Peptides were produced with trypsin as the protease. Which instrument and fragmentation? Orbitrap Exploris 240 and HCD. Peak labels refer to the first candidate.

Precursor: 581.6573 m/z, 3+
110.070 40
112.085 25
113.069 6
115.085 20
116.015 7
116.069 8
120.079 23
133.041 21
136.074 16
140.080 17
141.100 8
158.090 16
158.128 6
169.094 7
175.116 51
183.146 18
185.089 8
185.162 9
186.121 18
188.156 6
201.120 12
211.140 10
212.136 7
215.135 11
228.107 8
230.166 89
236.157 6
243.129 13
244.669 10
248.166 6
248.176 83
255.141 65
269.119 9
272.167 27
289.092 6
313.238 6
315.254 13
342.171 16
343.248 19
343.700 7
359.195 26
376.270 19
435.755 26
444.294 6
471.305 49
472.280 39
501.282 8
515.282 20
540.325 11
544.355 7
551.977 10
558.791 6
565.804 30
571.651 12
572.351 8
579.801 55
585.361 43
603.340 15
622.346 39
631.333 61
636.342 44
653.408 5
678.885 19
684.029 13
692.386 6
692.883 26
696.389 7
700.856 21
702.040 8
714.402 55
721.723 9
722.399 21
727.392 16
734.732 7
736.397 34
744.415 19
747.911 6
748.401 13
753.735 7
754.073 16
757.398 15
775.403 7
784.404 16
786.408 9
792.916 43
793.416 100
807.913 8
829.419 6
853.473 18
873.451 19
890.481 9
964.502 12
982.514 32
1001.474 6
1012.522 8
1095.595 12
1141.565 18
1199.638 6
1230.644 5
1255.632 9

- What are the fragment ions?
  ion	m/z
y1	175.116
y2	272.167
y3	359.195
y4	472.280
y5	585.361
y6	714.402
y7 2+	435.755
y11 2+	700.856
b1	343.248
b2	471.305
b3	631.333
b4	744.415
b5	873.451
b6 2+	515.282
b7 2+	579.801
b8 2+	636.342
b9 2+	692.883
b10 2+	736.397
y1-NH3	158.090
y2-NH3	255.141
y3-NH3	342.171
y6-H2O	696.389
y7-NH3	853.473
y8-NH3	982.514
y9-NH3	1095.595
y10-NH3	1255.632
b4-NH3	727.392
b6-NH3	1012.522
b7-NH3	1141.565
a1	315.254
a3	603.340
internal SP	185.089
internal IS	201.120
internal IE-CO	215.135
internal IE	243.129
internal QC(cam)	289.092
imm R-NH3	112.085
imm C(cam)	133.041
intact tag	230.166

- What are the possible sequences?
  1. (tmt)-LQC(cam)IEREIISPR (firm, 99%)

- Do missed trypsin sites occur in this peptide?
  The number of missed sites is 1: after R6.

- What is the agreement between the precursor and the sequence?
  The calculated m/z comes out at 581.6643, for an error of -12.1 ppm.

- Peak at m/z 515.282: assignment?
  Assignment for m/z 515.282: b6 2+, i.e. the first 6 residues (LQCIER), charge 2+.